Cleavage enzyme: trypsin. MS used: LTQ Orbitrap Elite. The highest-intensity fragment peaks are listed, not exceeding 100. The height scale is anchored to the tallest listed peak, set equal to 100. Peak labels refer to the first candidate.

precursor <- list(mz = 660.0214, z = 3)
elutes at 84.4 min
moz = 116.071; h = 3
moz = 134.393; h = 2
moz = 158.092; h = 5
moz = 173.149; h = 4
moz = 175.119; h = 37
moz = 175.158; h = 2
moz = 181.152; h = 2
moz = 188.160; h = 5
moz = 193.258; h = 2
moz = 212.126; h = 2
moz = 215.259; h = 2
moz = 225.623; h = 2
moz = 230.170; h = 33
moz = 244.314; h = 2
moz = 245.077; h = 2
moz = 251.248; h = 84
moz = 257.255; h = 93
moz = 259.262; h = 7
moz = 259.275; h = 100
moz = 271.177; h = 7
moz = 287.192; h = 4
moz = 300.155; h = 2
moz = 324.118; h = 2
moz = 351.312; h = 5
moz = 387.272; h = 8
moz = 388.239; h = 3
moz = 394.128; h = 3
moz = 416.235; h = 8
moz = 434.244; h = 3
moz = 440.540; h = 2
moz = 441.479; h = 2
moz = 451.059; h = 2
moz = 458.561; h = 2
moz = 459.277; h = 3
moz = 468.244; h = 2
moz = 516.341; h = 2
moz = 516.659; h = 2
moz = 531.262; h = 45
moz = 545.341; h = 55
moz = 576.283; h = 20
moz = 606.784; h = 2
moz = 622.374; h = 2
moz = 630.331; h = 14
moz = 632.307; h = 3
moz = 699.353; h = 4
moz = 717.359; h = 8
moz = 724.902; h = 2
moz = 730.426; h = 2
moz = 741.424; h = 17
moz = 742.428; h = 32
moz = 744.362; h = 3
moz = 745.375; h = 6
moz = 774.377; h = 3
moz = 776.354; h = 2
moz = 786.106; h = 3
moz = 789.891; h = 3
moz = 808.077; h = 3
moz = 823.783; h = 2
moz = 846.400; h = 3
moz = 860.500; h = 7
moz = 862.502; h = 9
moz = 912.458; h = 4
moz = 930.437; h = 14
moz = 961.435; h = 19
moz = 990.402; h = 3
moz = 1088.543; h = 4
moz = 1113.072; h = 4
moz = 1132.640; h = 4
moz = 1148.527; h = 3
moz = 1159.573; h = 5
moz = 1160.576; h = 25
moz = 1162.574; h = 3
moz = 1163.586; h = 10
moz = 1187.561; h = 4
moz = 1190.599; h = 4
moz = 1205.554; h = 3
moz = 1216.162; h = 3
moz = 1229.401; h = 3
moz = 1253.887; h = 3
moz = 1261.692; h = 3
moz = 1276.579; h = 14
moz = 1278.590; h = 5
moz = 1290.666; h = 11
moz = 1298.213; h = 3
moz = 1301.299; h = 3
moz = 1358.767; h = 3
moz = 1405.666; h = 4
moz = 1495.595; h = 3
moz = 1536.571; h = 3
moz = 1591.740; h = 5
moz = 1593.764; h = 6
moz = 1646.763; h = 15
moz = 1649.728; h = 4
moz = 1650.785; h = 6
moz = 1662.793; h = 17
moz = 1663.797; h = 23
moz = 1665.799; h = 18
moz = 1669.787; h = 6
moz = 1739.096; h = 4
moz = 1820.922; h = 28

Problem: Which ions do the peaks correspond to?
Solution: 175.119 (y1), 545.341 (y5), 1132.640 (y8), 1261.692 (y9), 287.192 (b1), 416.235 (b2), 531.262 (b3), 630.331 (b4), 717.359 (b5), 846.400 (b6), 961.435 (b7), 158.092 (y1-NH3), 271.177 (y2-NH3), 699.353 (b5-H2O), 388.239 (a2), 230.170 (whole tag)

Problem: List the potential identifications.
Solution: {"[TMT6plex]-GEDVSEDK[TMT6plex]DGSIIR": "very high"}

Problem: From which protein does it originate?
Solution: peptidylprolyl isomerase (MGAL_10B081789, A0A8B6G566), residues 129 to 142.

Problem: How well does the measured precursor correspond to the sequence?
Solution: Taking 660.0213 as the calculated m/z, the error equals +0.2 ppm.

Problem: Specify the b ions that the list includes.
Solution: b1, b2, b3, b4, b5, b6 and b7.